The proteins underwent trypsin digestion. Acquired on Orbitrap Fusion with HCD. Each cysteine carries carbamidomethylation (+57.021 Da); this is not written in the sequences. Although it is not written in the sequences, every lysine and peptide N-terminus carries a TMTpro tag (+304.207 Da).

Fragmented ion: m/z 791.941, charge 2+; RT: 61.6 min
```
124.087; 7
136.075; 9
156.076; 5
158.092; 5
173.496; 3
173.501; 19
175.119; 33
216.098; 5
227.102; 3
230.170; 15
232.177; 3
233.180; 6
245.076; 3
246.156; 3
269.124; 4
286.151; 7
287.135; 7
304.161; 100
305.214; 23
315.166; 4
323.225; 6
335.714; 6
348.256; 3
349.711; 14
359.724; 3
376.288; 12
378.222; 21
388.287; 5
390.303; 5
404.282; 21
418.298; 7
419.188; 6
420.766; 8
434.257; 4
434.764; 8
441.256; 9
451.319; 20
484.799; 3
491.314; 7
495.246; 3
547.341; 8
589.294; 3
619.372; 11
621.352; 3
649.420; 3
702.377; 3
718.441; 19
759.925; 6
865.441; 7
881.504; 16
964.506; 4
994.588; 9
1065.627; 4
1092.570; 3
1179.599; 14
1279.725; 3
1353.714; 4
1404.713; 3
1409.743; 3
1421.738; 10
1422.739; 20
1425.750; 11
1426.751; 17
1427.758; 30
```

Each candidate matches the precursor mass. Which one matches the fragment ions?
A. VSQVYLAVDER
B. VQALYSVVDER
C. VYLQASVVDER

It is A, VSQVYLAVDER. Series b and y, matched ions: 17 for A, 7 for B and 7 for C.

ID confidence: almost certain, 99%
Assignments: 136.075 [immonium Y], 158.092 [y1-NH3], 175.119 [y1], 216.098 [internal SQ], 245.076 [internal DE], 286.151 [y2-H2O], 287.135 [y2-NH3], 304.161 [y2], 305.214 [intact tag], 315.166 [internal SQV], 376.288 [a1], 404.282 [b1], 419.188 [y3], 491.314 [b2], 589.294 [y5], 619.372 [b3], 702.377 [y6], 718.441 [b4], 865.441 [y7], 881.504 [b5], 964.506 [y8], 994.588 [b6], 1065.627 [b7], 1092.570 [y9], 1179.599 [y10], 1279.725 [b9]